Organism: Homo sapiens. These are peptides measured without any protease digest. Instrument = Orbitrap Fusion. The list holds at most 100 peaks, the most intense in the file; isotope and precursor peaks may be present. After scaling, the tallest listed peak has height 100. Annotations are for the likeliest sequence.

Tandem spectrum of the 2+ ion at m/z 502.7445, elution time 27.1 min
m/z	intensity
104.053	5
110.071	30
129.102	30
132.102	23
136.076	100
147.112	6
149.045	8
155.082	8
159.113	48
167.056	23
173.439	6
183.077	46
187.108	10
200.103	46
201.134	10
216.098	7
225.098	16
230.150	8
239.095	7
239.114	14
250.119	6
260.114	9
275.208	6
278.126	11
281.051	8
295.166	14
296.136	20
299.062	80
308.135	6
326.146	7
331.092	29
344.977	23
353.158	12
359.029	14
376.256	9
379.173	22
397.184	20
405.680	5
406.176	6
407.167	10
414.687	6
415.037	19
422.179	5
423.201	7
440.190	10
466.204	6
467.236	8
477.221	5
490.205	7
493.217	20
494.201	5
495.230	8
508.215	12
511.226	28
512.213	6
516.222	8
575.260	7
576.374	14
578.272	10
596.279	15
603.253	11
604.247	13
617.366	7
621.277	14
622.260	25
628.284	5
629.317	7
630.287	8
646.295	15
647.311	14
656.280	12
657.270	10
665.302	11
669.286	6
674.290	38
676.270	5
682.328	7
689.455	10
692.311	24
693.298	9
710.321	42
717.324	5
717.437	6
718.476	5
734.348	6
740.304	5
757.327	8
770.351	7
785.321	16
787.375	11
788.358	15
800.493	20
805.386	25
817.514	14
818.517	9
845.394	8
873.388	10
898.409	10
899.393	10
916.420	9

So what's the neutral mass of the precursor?
1003.474 Da, which is the difference m/z − 1.00728 multiplied by 2.

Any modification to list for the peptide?
No, none to report.

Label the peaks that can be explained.
132.102 (y1+), 295.166 (y2+), 647.311 (y5+), 734.348 (y6+), 805.386 (y7+), 200.103 (b2+), 495.230 (b5+), 596.279 (b6+), 710.321 (b7+), 873.388 (b8+), 630.287 (y5-NH3+), 717.324 (y6-NH3+), 787.375 (y7-H2O+), 788.358 (y7-NH3+), 916.420 (y8-NH3+), 183.077 (b2-NH3+), 477.221 (b5-H2O+), 239.114 (b5-H2O++), 578.272 (b6-H2O+), 692.311 (b7-H2O+), 693.298 (b7-NH3+), 467.236 (a5+), 682.328 (a7+), 845.394 (a8+), 278.126 (internal-ASH-H2O), 296.136 (internal-ASH), 308.135 (internal-SHT-H2O), 326.146 (internal-SHT), 353.158 (internal-HTN), 397.184 (internal-ASHT), 440.190 (internal-SHTN), 516.222 (internal-HTNY), 110.071 (H immonium), 136.076 (Y immonium)

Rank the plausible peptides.
AQASHTNYL - 99%

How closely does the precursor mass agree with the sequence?
Error in ppm: +2.1 (calculated m/z 502.7434).

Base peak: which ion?
The ion at m/z 136.076 is Y immonium, corresponding to the immonium ion of tyrosine.